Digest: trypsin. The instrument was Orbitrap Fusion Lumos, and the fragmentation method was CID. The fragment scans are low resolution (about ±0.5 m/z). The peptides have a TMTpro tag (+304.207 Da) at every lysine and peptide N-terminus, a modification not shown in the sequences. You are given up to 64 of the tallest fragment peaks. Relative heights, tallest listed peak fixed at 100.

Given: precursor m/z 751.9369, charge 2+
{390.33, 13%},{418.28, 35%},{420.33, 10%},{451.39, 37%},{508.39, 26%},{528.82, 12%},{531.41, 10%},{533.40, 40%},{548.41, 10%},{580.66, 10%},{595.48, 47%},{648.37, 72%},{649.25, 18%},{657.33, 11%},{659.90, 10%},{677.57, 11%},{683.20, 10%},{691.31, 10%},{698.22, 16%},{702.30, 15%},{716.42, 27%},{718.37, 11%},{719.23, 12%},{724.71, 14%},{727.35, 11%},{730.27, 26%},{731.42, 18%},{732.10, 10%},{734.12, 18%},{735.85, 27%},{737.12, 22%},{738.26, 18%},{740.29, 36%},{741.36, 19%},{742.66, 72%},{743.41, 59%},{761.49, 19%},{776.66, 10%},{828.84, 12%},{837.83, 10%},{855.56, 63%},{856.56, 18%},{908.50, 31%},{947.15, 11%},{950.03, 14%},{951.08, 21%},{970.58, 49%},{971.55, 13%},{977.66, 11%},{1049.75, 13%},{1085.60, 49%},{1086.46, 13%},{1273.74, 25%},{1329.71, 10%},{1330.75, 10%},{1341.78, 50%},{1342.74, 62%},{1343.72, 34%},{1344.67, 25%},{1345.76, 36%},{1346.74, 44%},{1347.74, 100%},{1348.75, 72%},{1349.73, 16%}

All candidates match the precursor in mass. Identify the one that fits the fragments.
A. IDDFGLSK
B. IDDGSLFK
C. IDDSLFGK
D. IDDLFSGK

D. Number of matched b and y ions: 7 for A, 7 for B, 9 for C and 12 for D.

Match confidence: 99%
Peak identities:
a(1)	390.33
b(1)	418.28
y(1)	451.39
y(2)	508.39
b(2)	533.40
y(3)	595.48
b(3)	648.37
b(3) iso1	649.25
b(4)	761.49
y(5)	855.56
y(5) iso1	856.56
b(5)	908.50
y(6)	970.58
y(6) iso1	971.55
b(6)-H2O	977.66
y(7)	1085.60
y(7) iso1	1086.46